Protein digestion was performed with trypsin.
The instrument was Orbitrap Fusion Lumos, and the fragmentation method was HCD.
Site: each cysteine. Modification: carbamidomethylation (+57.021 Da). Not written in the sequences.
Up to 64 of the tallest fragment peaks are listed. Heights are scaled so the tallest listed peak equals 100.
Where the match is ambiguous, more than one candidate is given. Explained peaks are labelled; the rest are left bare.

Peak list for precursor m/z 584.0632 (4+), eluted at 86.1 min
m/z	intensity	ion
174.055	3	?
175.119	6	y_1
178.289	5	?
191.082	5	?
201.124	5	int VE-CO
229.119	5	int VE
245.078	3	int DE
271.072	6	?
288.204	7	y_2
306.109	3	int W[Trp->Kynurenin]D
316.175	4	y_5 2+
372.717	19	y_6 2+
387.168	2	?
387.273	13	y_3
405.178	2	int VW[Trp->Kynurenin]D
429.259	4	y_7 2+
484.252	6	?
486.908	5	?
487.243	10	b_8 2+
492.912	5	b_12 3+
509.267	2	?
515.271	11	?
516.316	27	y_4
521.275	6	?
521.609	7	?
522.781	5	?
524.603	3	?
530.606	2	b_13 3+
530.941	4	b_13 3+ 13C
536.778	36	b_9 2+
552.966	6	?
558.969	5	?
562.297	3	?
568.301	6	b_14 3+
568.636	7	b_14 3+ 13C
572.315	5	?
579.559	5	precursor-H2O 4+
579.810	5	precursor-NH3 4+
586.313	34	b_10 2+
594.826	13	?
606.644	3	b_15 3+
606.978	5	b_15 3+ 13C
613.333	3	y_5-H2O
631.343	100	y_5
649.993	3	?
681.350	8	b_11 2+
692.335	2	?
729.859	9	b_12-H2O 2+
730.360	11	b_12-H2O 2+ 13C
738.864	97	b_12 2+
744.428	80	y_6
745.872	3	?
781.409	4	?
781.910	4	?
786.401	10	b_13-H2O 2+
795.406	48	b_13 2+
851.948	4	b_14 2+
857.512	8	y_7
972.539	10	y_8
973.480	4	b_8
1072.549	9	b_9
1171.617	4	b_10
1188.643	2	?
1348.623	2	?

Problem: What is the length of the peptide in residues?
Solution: Its length is 19 residues.

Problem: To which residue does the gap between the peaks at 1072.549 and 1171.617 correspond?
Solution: A gap of 99.068 fits valine (V), residue mass 99.068.

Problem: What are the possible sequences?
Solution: KMVEREEAVVW[Trp->Kynurenin]DILDEVIR
Certainty: 0.90

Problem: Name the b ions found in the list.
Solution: b8, b9, b10, b11, b12, b13, b14 and b15.

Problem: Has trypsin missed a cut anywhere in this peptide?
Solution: 2 missed, following K1 and R5.

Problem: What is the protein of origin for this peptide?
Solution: DNA-directed RNA polymerase subunit beta' (rpoC, P0A8T8), residues 399 to 417.

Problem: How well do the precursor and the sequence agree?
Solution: The theoretical m/z is 584.0597, which gives an error of +6.0 ppm.